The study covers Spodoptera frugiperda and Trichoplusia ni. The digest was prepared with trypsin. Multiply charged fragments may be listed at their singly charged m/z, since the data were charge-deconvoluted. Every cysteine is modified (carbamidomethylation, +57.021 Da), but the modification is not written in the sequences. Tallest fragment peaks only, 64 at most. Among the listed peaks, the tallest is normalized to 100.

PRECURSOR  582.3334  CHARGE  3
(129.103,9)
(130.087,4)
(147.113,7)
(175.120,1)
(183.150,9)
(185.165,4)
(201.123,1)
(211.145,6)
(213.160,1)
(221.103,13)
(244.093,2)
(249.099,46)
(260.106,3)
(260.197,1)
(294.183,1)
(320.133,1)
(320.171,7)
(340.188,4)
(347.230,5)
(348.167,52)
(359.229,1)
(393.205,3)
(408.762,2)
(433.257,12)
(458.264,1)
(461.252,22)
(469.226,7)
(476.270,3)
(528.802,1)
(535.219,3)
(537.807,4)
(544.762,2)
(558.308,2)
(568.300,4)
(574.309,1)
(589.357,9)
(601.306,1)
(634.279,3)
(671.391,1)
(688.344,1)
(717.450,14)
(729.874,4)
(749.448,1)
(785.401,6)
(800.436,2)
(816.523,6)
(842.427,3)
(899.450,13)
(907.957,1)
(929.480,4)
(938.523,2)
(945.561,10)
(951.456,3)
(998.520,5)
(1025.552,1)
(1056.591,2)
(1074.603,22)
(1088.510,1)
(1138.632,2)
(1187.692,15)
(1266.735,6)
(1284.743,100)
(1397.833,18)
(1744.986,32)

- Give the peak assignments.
  147.113 y1, 260.197 y2, 347.230 y3, 476.270 y4, 589.357 y5, 717.450 y6, 359.229 y6++, 816.523 y7, 408.762 y7++, 945.561 y8, 1074.603 y9, 537.807 y9++, 1187.692 y10, 1284.743 y11, 1397.833 y12, 249.099 b2, 348.167 b3, 461.252 b4, 558.308 b5, 671.391 b6, 800.436 b7, 929.480 b8, 129.103 y1-H2O, 130.087 y1-NH3, 458.264 y4-H2O, 1056.591 y9-H2O, 528.802 y9-H2O++, 1266.735 y11-H2O, 1138.632 b10-H2O, 221.103 a2, 320.171 a3, 433.257 a4, 1744.986 p, 183.150 int(IP-CO), 185.165 int(VI-CO), 201.123 int(SL), 211.145 int(IP), 213.160 int(VI), 340.188 int(PLE), 568.300 int(PLEEV)

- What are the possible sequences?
  1. [Gln->pyro-Glu]-QHVIPLEEVKLESLK: 99%

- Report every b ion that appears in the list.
  b2, b3, b4, b5, b6, b7 and b8.

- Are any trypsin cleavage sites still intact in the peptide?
  The sequence shows 1: after K10.

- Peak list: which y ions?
  y1, y2, y3, y4, y5, y6, y7, y8, y9, y10, y11 and y12.